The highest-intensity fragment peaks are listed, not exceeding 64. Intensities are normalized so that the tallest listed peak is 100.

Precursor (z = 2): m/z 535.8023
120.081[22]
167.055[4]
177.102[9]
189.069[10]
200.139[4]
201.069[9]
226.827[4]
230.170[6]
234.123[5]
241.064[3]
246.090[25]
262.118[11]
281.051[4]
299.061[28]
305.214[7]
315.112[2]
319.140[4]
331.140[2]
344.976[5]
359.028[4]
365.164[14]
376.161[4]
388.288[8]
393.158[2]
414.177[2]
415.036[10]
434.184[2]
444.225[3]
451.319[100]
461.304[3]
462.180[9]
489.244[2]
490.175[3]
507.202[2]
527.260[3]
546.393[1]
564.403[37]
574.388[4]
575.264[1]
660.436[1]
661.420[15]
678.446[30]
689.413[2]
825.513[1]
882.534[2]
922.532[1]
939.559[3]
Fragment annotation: 451.319 is y1+ | 564.403 is y2+ | 678.446 is y3+ | 825.513 is y4+ | 882.534 is y5+ | 939.559 is y6+ | 189.069 is b2+ | 246.090 is b3+ | 393.158 is b4+ | 507.202 is b5+ | 546.393 is y2-H2O+ | 660.436 is y3-H2O+ | 661.420 is y3-NH3+ | 922.532 is y6-NH3+ | 490.175 is b5-NH3+ | 365.164 is a4+ | 234.123 is int(FN-CO) | 262.118 is int(FN) | 319.140 is int(GFN) | 376.161 is int(GGFN) | 120.081 is Imm-F | 305.214 is cleaved tag
Plausible peptides:
* MGGFNLK(+304.21) 99%
Mods: a TMTpro tag on K7
Chemical formula: C42[13C]7H80N10[15N]2O12S
Theoretical neutral mass: 1069.5915 Da
Stretches of unproven order: none

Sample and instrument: Digestion enzyme: trypsin. These spectra were measured on Orbitrap Fusion Lumos.